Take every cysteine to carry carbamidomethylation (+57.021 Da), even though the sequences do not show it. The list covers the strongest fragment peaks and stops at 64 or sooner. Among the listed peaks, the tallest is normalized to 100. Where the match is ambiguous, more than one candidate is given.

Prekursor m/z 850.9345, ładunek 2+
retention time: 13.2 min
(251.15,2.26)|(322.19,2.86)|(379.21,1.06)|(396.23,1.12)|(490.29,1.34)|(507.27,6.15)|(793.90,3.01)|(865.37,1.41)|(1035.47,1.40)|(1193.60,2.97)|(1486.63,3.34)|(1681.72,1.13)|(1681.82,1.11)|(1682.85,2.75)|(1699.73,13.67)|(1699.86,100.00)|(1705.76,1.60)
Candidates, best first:
1) IHAGQPYNESLTLEK as its M+1 isotope | 0.90
Share of listed intensity explained: 81%
Backbone bonds with an ion: 6 of 14
Neutral mass: 1699.854 Da (M+1 peak)
Residues the ladder does not order: P6-L11, T12-K15
Peak labels:
(251.15,2.26) (b2)|(322.19,2.86) (b3)|(379.21,1.06) (b4)|(396.23,1.12) (unassigned)|(490.29,1.34) (y4)|(507.27,6.15) (b5)|(793.90,3.01) (y14^2)|(865.37,1.41) (unassigned)|(1035.47,1.40) (unassigned)|(1193.60,2.97) (y10)|(1486.63,3.34) (unassigned)|(1681.72,1.13) (unassigned)|(1681.82,1.11) (unassigned)|(1682.85,2.75) (unassigned)|(1699.73,13.67) (unassigned)|(1699.86,100.00) (prec)|(1705.76,1.60) (unassigned)

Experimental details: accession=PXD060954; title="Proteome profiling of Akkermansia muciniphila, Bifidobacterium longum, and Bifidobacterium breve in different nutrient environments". The sample was taken from Akkermansia muciniphila ATCC BAA-835. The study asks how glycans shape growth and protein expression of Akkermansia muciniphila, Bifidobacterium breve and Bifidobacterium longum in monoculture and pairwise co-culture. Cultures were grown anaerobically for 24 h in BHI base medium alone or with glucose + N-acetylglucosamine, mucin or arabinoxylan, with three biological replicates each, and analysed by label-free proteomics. The sample: strain: ATCC BAA-835; treatment: monoculture; medium: BHI base medium; material: cell pellet; time: 24 h. Digestion: trypsin. The mass spectrometer was timsTOF Pro.